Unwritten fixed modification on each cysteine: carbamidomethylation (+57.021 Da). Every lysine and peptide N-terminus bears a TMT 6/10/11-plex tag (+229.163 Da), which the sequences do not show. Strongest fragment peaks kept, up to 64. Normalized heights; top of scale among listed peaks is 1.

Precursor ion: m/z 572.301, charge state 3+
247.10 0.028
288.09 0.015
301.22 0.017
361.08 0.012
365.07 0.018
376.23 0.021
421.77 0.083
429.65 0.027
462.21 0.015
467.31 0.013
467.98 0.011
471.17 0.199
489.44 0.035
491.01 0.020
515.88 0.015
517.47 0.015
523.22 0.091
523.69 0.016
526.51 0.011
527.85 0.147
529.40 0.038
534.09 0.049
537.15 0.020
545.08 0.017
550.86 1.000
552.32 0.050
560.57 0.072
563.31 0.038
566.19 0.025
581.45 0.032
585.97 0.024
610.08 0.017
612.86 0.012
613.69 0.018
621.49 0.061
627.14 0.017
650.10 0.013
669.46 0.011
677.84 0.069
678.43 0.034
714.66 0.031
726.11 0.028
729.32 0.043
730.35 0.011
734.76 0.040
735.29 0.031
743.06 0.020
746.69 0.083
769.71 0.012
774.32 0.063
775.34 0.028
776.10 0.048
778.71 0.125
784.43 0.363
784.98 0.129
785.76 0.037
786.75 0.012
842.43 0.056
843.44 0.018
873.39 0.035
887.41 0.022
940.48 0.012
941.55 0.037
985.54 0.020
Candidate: QQQDLVNDALNVE - probable, 90%
Calculated monoisotopic mass: 1713.8736 Da | Share of listed intensity explained: 27% | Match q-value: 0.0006 | From protein: 2-oxoglutarate dehydrogenase E1 component (sucA, P0AFG5) | Protein's organism: Escherichia coli | Order taken from the database: Q1-D4, N7-L10
What each peak is: [(247.10, "y2"), (421.77, "b5²⁺"), (471.17, "b6²⁺"), (677.84, "b10²⁺"), (729.32, "b4"), (730.35, "b4 isotope"), (774.32, "y7"), (784.43, "b12²⁺"), (842.43, "b5"), (843.44, "b5 isotope"), (873.39, "y8"), (941.55, "b6")]

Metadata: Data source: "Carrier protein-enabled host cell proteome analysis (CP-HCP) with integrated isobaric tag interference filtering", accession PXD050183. The sample comes from Escherichia coli. Conditions of this sample: strain: DH5-alpha; material: cell lysate digest; medium: LB broth. The protease used was trypsin. Measured on Orbitrap Fusion (CID). Fragment tolerance: 0.5 m/z.